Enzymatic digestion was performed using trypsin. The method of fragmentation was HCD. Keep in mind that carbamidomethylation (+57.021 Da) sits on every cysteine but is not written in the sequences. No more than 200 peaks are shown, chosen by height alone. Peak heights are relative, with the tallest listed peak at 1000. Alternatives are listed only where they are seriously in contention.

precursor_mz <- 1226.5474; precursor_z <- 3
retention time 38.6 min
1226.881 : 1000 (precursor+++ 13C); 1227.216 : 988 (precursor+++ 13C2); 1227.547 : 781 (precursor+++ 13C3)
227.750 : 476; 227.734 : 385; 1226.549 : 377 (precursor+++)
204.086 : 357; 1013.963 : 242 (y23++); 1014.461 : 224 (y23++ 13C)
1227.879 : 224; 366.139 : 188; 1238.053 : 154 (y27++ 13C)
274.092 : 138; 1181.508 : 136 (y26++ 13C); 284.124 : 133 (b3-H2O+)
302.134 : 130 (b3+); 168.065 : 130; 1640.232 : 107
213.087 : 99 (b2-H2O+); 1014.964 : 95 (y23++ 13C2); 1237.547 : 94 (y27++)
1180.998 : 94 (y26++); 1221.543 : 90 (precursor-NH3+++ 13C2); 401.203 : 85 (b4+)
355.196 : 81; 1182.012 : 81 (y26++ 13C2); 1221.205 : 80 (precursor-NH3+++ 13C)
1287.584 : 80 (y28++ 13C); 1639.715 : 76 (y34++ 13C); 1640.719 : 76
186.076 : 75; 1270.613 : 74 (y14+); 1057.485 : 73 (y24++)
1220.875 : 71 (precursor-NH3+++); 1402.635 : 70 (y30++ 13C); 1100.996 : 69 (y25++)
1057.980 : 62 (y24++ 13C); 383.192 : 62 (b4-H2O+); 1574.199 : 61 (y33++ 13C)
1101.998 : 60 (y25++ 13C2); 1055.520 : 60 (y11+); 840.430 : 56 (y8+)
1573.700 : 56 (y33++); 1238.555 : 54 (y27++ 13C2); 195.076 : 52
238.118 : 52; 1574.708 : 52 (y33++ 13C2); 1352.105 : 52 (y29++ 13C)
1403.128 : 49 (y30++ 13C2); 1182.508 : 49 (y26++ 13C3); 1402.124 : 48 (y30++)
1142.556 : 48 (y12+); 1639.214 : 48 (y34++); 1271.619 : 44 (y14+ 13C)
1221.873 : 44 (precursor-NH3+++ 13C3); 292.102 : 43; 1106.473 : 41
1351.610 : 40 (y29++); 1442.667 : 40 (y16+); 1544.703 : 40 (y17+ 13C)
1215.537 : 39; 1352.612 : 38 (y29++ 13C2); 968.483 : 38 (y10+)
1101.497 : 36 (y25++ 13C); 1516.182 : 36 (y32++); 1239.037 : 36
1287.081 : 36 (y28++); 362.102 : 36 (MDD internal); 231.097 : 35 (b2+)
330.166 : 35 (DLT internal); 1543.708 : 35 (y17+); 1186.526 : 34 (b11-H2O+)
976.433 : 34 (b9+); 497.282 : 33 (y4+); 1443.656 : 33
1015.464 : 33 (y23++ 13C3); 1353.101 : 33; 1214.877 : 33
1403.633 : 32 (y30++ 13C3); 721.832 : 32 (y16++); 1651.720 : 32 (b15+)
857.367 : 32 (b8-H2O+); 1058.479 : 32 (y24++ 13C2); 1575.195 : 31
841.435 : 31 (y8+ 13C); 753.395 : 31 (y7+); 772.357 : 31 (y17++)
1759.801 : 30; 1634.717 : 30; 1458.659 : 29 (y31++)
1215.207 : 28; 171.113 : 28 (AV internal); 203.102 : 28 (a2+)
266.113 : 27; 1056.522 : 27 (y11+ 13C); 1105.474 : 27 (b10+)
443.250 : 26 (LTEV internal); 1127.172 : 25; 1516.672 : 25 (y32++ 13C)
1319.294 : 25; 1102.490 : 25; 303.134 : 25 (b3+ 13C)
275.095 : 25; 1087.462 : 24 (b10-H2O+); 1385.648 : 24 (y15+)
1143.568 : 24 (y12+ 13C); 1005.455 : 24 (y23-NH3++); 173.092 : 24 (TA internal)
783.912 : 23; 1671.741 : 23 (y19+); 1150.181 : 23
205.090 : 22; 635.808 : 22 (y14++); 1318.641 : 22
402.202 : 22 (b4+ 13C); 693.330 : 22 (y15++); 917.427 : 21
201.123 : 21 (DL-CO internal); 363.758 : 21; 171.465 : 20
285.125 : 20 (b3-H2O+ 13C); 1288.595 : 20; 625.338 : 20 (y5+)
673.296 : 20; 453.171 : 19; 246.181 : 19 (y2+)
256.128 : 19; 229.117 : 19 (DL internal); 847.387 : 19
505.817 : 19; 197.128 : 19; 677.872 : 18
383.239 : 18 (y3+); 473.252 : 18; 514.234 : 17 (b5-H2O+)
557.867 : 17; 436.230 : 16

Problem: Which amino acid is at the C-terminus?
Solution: K (lysine).

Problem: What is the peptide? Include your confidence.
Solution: ETAVMDDLTEVLCSSPGNSGATGDGASSGASGAQNHVK
Confidence in the match: near certain

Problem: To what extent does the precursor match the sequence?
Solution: Error -0.4 ppm vs. calculated m/z 1226.5478.

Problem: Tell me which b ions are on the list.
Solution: b2, b3, b4, b9, b10 and b15.

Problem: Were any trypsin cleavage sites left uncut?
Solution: Count: 0.

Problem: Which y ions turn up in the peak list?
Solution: y2, y3, y4, y5, y7, y8, y10, y11, y12, y14, y15, y16, y17, y19, y23, y24, y25, y26, y27, y28, y29, y30, y31, y32, y33 and y34.